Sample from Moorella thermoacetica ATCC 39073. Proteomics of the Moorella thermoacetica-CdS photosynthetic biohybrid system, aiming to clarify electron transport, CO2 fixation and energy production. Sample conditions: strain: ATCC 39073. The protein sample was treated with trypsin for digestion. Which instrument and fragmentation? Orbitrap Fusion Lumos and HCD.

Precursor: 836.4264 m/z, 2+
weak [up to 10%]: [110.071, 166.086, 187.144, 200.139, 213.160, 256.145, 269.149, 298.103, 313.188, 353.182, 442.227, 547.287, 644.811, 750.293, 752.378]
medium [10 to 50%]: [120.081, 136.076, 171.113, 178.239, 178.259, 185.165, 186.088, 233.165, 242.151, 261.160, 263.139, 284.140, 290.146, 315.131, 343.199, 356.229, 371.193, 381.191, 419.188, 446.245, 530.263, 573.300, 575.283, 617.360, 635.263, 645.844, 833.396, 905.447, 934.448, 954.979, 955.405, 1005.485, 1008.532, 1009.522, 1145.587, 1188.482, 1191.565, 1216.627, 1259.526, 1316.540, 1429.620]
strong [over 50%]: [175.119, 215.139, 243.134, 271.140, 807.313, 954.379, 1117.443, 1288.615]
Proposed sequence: VGNLPWATSEEELAR
Conf.: probable
Elemental formula: C73H114N20O25
Error: +7.1 ppm
Explained intensity: 21%
Backbone bonds with an ion: 7 of 14
Neutral mass: 1670.838 Da
Residues whose order the peaks leave open: V1-N3, S9-A14
Assignments: 175.119 y1, 271.140 b3, 644.811 y11(2+), 833.396 y7, 934.448 y8, 1005.485 y9, 1191.565 y10, 1288.615 y11